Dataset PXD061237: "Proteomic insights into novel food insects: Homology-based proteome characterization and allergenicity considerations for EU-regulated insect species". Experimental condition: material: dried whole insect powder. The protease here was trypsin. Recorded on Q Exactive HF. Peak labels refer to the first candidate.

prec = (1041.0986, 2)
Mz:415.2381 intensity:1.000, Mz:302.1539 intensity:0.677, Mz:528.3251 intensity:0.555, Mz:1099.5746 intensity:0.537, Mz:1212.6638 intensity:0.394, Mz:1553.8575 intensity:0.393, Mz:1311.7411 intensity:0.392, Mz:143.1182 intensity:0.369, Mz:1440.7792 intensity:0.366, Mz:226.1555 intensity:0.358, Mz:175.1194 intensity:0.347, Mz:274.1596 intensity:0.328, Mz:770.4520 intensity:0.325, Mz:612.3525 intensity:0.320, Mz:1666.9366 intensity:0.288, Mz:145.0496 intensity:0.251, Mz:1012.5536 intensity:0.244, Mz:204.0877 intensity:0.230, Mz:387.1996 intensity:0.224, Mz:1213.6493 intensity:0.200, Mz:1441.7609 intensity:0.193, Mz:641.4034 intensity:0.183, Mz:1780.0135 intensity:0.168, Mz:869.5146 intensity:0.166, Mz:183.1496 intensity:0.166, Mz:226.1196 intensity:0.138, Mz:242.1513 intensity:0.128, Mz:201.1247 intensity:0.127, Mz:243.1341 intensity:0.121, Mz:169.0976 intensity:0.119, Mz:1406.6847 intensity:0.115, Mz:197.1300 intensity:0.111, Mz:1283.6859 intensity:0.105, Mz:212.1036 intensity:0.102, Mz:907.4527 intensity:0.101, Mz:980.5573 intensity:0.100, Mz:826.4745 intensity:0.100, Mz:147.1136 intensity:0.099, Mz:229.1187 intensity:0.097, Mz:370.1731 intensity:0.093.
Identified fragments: y1 +R = 175.1194; y3 +PD = 387.1996; y5 +PK = 612.3525; y7 +TL = 826.4745; y9 +GE = 1012.5536; y10 +S = 1099.5746; y11 +I = 1212.6638; y12 +V = 1311.7411; y13 +E = 1440.7792; y14 +L = 1553.8575; y15 +L = 1666.9366; y16 +L = 1780.0135; b2 +[+57.0215]-LM = 302.1539; b3 +L = 415.2381; b4 +L = 528.3251; b5 +L = 641.4034; b6 +E = 770.4520; b7 +V = 869.5146; y3-17 = 370.1731; a1 = 143.1182; a2 = 274.1596; int IS = 201.1247; int PK = 226.1555; int EV = 229.1187; int LE = 243.1341
Peptide: [+57.0215]-LMLLLEVISGETLPKPDR
Reliability: likely, 65%
Not ruled out: LM[+57.0215]LLLEVISGETLPKPDR, unlikely, 5%; none of these, unlikely, 30%
Localization is not certain.
Neutral mass: 2080.183 Da